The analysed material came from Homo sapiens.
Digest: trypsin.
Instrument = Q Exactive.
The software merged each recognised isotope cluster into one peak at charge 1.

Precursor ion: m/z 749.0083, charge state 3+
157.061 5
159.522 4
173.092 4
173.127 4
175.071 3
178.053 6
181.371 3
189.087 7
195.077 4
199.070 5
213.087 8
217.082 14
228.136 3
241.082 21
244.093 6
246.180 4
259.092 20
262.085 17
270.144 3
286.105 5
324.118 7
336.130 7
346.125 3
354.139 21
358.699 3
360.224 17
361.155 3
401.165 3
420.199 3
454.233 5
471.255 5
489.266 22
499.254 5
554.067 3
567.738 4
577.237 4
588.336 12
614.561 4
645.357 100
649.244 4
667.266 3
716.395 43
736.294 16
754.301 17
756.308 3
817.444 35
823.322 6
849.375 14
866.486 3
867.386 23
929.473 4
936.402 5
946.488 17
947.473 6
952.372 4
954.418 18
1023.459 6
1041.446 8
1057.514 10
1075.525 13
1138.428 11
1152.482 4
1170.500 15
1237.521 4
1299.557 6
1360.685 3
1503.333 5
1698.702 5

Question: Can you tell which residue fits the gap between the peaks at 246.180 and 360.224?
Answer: The gap is 114.044, which matches asparagine (N), residue mass 114.043.

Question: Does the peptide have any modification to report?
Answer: No, nothing to report.

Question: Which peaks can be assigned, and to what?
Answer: y2+ (246.180); y3+ (360.224); y4+ (489.266); y5+ (588.336); y6+ (645.357); y7+ (716.395); y7++ (358.699); y8+ (817.444); y9+ (946.488); y10+ (1075.525); b2+ (217.082); b3+ (354.139); b6+ (667.266); b7+ (754.301); b8+ (867.386); b9+ (954.418); b10+ (1041.446); b11+ (1170.500); b12+ (1299.557); y4-H2O+ (471.255); y9-NH3+ (929.473); y10-H2O+ (1057.514); b2-H2O+ (199.070); b3-H2O+ (336.130); b7-H2O+ (736.294); b8-H2O+ (849.375); b9-H2O+ (936.402); b11-H2O+ (1152.482); b14-H2O++ (756.308); a2+ (189.087); SS-H2O internal (157.061); TA internal (173.092); SS internal (175.071); AGV internal (228.136); EE-H2O internal (241.082); EN internal (244.093); EE internal (259.092); SEE internal (346.125); PESS internal (401.165)

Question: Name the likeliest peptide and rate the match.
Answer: {"SEHPESSLSSEEETAGVENVK": "99%"}

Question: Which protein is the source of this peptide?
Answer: Receptor-type tyrosine-protein phosphatase N2 (PTPRN2, Q92932), residues 428 to 448.

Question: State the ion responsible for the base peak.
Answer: At m/z 645.357: y6+, corresponding to the last 6 residues (GVENVK), charge 1+.

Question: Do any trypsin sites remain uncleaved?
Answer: Missed sites: 0.